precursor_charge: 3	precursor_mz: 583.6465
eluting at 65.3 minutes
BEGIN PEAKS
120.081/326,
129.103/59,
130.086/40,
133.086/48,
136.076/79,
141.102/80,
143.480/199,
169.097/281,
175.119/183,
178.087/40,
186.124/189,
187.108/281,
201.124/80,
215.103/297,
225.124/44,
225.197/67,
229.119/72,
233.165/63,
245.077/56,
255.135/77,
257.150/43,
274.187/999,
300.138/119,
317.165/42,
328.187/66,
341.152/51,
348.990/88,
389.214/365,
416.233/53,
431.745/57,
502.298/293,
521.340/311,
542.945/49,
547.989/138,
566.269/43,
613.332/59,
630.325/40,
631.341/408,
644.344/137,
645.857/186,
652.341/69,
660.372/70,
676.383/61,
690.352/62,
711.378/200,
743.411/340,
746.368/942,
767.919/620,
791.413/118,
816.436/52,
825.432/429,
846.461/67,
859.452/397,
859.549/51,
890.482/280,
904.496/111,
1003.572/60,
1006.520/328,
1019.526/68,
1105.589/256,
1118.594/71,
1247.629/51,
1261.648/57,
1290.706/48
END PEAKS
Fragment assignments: 175.119 y1 +R; 274.187 y2 +V; 389.214 y3 +D; 502.298 y4 +I; 631.341 y5 +E; 746.368 y6 +D; 859.452 y7 +L; 1006.520 y8 +F; 1105.589 y9 +V; 1290.706 y10 +K(cam); 645.857 y10^2+; 711.378 y11^2+ +M; 767.919 y12^2+ +L; 825.432 y13^2+ +D; 215.103 b2 +VD; 328.187 b3 +L; 644.344 b5 +MK(cam); 743.411 b6 +V; 890.482 b7 +F; 1003.572 b8 +L; 1118.594 b9 +D; 1247.629 b10 +E; 613.332 y5-18; 187.108 a2; 201.124 int DL-28; 229.119 int DL; 245.077 int DE; 317.165 int MK(cam); 416.233 int MK(cam)V; 120.081 imm F
Proposed peptide: VDLMK(cam)VFLDEIDVR
Confidence in the match: probable, 90%
Calculated monoisotopic mass: 1747.9179 Da
Matched intensity: 73%
Cleavages seen: 13 of 13
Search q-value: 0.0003
Source protein: Condensin complex subunit capg-1 (capg-1, G5EFJ4)
Protein positions: 126-139
Order not shown by the fragments: none

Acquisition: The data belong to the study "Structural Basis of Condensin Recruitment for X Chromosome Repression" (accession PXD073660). Taxon: Caenorhabditis elegans. Conditions of this sample: treatment: BS3 cross-linking; dose: 0.5 mM BS3; extract: in-gel trypsin digest of cross-linked bands. Digest: trypsin. Note that the instrument was Orbitrap Ascend.